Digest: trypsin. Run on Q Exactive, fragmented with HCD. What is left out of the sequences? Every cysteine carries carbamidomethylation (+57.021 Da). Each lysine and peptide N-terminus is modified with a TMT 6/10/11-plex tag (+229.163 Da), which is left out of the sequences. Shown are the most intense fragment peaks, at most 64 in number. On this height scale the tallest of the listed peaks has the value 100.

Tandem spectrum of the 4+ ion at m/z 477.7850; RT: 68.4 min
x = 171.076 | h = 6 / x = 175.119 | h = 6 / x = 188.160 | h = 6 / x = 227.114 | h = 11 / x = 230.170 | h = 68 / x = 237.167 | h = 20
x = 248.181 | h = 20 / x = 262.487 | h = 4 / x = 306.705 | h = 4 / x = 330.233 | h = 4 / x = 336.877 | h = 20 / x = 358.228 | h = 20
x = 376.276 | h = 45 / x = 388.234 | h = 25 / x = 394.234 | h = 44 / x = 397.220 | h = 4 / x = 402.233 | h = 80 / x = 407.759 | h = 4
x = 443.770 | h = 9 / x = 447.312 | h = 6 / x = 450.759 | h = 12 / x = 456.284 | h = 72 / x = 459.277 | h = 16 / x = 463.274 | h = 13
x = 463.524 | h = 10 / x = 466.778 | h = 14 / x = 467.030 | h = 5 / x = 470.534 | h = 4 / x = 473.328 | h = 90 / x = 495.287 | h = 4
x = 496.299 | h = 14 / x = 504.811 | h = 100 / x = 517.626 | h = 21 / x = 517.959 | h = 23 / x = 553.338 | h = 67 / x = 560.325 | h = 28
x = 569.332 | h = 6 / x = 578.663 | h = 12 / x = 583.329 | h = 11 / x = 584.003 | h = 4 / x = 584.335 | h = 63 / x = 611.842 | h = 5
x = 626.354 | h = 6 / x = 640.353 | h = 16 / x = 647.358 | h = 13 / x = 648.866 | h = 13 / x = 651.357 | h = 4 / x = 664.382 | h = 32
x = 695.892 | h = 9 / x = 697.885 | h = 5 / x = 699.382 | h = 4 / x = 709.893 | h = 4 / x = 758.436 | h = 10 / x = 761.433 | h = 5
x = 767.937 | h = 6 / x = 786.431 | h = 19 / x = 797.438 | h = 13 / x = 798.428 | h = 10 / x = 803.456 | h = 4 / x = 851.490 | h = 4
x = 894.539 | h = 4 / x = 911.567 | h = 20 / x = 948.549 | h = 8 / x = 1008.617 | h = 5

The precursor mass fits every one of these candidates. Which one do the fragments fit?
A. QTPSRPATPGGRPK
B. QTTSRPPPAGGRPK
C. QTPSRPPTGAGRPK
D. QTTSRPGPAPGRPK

Selected: B, QTTSRPPPAGGRPK. Matching the b and y ions to the spectrum gives 8 for A, 20 for B, 8 for C and 16 for D.

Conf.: high
Identified fragments:
* 376.276 = y1
* 473.328 = y2
* 237.167 = y2^2
* 407.759 = y6^2
* 911.567 = y7
* 456.284 = y7^2
* 1008.617 = y8
* 504.811 = y8^2
* 336.877 = y8^3
* 553.338 = y9^2
* 358.228 = b1
* 459.277 = b2
* 560.325 = b3
* 647.358 = b4
* 803.456 = b5
* 402.233 = b5^2
* 450.759 = b6^2
* 583.329 = b9^2
* 611.842 = b10^2
* 640.353 = b11^2
* 306.705 = y3-17^2
* 894.539 = y7-17
* 496.299 = y8-17^2
* 786.431 = b5-17
* 709.893 = b12-17^2
* 330.233 = a1
* 230.170 = tag ion